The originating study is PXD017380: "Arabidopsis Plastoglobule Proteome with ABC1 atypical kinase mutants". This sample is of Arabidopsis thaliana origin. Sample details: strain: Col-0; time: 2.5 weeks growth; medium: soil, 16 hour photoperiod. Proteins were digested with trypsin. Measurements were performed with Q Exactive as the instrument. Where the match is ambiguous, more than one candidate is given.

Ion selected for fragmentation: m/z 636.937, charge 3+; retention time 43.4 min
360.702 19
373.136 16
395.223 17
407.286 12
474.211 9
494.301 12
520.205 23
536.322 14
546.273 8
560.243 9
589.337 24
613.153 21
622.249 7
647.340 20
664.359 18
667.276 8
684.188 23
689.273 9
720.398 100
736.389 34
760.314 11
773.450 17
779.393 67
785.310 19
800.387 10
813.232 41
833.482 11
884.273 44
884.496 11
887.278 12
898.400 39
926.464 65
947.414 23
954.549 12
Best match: APDFEAEAVFDQEFIK with an iron(III) ion in place of three protons (+52.911 Da); the site is not settled
Conf.: 40%
Not ruled out: n/a
Neutral mass: 1907.789 Da
Fragment assignments: internal DQE (373.136), internal FDQE (520.205), b5 (613.153), y5-NH3 (647.340), y5 (664.359), b6 (684.188), y6 (779.393), b7 (813.232), b8 (884.273), y7 (926.464)